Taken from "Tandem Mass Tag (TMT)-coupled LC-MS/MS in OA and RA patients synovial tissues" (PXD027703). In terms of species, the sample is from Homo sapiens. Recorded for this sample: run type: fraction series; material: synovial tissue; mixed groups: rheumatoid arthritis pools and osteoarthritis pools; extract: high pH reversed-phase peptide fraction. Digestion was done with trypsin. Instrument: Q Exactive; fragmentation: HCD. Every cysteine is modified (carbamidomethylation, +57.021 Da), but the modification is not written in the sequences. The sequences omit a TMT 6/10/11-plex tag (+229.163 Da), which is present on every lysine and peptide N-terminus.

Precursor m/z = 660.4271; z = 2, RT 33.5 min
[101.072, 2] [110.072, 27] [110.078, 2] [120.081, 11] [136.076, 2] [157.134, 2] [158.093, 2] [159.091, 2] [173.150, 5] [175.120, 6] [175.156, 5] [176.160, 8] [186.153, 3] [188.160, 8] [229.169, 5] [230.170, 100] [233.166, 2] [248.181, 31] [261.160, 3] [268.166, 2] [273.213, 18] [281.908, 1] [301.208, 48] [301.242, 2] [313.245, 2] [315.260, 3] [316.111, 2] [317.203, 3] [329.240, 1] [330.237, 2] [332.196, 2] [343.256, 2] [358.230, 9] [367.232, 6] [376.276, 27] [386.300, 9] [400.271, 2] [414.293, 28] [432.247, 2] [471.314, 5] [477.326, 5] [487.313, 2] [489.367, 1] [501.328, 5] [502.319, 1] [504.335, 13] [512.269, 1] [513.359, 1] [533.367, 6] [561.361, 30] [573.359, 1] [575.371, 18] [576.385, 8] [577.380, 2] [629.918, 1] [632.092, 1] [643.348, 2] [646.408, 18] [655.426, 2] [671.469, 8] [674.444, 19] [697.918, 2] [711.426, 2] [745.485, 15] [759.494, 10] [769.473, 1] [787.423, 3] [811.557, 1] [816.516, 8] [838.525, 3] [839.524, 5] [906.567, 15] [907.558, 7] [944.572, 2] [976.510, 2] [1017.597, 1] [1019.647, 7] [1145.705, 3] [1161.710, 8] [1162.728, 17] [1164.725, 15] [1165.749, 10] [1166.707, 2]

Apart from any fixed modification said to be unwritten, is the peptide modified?
No, none to report.

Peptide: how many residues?
Its length is 8 residues.

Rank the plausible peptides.
AIFLAAQK
Probability: 0.99

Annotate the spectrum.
[(101.072, "Imm-Q"), (120.081, "Imm-F"), (230.170, "intact tag"), (233.166, "int IF-CO"), (261.160, "int IF"), (273.213, "a1"), (301.208, "b1"), (332.196, "int FLA"), (376.276, "y1"), (386.300, "a2"), (414.293, "b2"), (487.313, "y2-NH3"), (504.335, "y2"), (533.367, "a3"), (561.361, "b3"), (575.371, "y3"), (646.408, "y4"), (674.444, "b4"), (745.485, "b5"), (759.494, "y5"), (816.516, "b6"), (906.567, "y6"), (944.572, "b7"), (1019.647, "y7")]

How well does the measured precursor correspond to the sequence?
Theoretical m/z 660.4262; mass error +1.4 ppm.